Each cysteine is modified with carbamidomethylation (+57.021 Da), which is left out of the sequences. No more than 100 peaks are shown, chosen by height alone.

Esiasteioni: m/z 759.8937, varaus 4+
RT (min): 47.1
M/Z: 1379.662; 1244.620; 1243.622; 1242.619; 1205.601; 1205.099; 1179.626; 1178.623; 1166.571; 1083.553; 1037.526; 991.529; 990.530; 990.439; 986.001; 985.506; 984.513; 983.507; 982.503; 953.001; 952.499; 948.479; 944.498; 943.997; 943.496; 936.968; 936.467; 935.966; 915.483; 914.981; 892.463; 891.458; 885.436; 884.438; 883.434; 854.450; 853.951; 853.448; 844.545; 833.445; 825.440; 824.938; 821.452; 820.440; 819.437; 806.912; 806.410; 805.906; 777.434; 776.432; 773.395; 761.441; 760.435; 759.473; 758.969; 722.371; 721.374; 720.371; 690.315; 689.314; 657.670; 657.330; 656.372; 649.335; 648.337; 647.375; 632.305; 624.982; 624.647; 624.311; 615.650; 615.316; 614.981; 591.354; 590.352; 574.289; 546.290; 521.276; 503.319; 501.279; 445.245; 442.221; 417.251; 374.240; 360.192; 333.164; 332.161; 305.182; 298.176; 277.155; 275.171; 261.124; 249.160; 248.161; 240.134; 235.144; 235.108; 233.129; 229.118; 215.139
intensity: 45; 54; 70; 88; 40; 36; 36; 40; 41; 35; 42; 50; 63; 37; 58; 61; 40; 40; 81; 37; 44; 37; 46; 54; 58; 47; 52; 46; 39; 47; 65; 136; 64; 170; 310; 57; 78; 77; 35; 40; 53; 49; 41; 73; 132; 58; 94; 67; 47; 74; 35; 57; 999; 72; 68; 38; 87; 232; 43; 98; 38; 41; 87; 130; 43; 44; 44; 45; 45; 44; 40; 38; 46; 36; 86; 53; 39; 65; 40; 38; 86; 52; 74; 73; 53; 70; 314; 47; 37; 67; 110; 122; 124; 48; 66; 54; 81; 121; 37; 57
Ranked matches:
- IAPAYIEDVSDIHKLEPYVYAQM[Oxidation]VAGK (high, 90%)
Elemental formula: C139H214N32O42S | Calculated monoisotopic mass: 3035.5314 Da | Matched intensity: 40% | Backbone bonds with an ion: 9 of 26 | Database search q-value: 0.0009 | From protein: Glycosyltransferase 36 (Cthe_0275, A3DC35) | Residues: 678-704 | Precursor neutral mass: 3035.546 Da | Residues whose order the peaks leave open: I1-L15, P17-Y18, A25-K27
Fragment assignments: 275.171: y3, 374.240: y4, 521.276: y5, 649.335: y6, 720.371: y7, 883.434: y8, 442.221: y8²⁺, 982.503: y9, 1242.619: y11, 833.445: b15²⁺, 632.305: y6-NH3, 656.372: y7-CH4SO, 819.437: y8-CH4SO, 1178.623: y11-CH4SO, 824.938: b15-NH3²⁺, 240.134: int(APA), 332.161: int(PAY), 360.192: int(PYV), 445.245: int(PAYI), 574.289: int(PAYIE), 689.314: int(PAYIED), 333.164: int(PAY) iso1, 690.315: int(PAYIED) iso1, 721.374: y7 iso1, 722.371: y7 iso2, 820.440: y8-CH4SO iso1, 825.440: b15-NH3²⁺ iso1, 884.438: y8 iso1, 885.436: y8 iso2, 983.507: y9 iso1, 984.513: y9 iso2, 1179.626: y11-CH4SO iso1, 1243.622: y11 iso1, 1244.620: y11 iso2

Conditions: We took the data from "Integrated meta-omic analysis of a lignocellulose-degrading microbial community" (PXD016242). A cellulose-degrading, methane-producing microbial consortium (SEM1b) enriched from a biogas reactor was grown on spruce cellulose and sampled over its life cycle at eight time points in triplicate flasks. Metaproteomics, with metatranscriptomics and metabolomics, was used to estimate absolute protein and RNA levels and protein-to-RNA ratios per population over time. The sample: organism: SEM1b microbial consortium (Ruminiclostridium thermocellum, Coprothermobacter proteolyticus, Methanothermobacter thermautotrophicus and others); material: cells from culture; medium: spruce cellulose medium; time: 23 h. Digestion was done with trypsin. Spectra were acquired by HCD fragmentation; the instrument was Q Exactive.